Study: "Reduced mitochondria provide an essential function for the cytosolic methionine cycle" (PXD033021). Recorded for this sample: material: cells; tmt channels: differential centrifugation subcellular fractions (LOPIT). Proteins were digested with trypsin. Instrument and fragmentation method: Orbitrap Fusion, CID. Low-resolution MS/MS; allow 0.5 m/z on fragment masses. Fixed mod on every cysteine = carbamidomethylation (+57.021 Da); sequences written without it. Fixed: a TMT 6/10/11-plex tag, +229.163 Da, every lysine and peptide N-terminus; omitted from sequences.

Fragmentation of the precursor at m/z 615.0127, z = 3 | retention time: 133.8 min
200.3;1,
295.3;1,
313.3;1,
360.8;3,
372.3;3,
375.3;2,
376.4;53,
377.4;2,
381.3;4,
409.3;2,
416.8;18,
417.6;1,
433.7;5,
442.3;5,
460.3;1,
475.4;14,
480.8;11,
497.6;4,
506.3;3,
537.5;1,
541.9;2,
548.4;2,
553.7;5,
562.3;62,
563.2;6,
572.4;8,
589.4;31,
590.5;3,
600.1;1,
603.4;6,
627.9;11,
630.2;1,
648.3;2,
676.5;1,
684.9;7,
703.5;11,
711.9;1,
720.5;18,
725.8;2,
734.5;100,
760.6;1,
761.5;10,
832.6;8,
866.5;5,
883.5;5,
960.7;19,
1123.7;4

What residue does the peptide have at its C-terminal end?
Lysine, written K.

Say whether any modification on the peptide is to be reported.
Negative.

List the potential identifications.
VMSTLAQYMNVK [99%]

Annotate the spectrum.
376.4 = y1, 475.4 = y2, 589.4 = y3, 720.5 = y4, 360.8 = y4²⁺, 883.5 = y5, 506.3 = y6²⁺, 541.9 = y7²⁺, 648.3 = b4, 761.5 = b5, 832.6 = b6, 416.8 = b6²⁺, 960.7 = b7, 480.8 = b7²⁺, 1123.7 = b8, 562.3 = b8²⁺, 627.9 = b9²⁺, 684.9 = b10²⁺, 734.5 = b11²⁺, 572.4 = y3-NH3, 703.5 = y4-NH3, 866.5 = y5-NH3, 377.4 = y1 iso1, 590.5 = y3 iso1

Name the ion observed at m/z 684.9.
Peak m/z 684.9 -> b10²⁺: the first 10 residues (VMSTLAQYMN), charge 2+.